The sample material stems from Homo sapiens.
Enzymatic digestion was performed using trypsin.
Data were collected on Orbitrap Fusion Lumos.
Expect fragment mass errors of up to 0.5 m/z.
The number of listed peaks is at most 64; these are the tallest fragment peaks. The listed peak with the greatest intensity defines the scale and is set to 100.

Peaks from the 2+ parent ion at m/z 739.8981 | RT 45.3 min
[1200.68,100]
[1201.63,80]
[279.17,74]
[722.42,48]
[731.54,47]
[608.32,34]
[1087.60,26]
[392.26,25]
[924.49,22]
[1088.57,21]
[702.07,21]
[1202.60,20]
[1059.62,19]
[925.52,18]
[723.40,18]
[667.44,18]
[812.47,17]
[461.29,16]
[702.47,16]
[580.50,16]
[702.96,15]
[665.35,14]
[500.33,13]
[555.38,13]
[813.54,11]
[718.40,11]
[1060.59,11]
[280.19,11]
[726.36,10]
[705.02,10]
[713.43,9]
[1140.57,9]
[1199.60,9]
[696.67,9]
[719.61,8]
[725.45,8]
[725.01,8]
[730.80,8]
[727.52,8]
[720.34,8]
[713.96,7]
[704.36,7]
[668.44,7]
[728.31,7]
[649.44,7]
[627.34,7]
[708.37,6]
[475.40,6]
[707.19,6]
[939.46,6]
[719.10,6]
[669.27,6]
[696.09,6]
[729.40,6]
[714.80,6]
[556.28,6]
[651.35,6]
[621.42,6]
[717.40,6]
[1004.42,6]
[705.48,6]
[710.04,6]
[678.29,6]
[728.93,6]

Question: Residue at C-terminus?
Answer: It is tyrosine (Y).

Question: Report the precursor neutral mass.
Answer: The calculation (m/z − 1.00728) × 2 returns 1477.782 Da.

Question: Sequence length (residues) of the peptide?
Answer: The peptide is 14 residues long.

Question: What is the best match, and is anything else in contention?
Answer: GPLASQISGLYLPY
Confidence in the match: high

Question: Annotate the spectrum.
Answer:
| m/z | ion |
|---|---|
| 279.17 | y2 |
| 392.26 | y3 |
| 555.38 | y4 |
| 556.28 | y4 M+1 |
| 649.44 | b7-18 |
| 651.35 | y5-17 |
| 667.44 | b7 |
| 668.44 | y5 |
| 708.37 | y6-17 |
| 725.45 | y6 |
| 812.47 | y7 |
| 813.54 | y7 M+1 |
| 924.49 | b10 |
| 925.52 | y8 |
| 1059.62 | a11 |
| 1087.60 | b11 |
| 1088.57 | b11 M+1 |
| 1140.57 | y10 |
| 1200.68 | b12 |
| 1201.63 | b12 M+1 |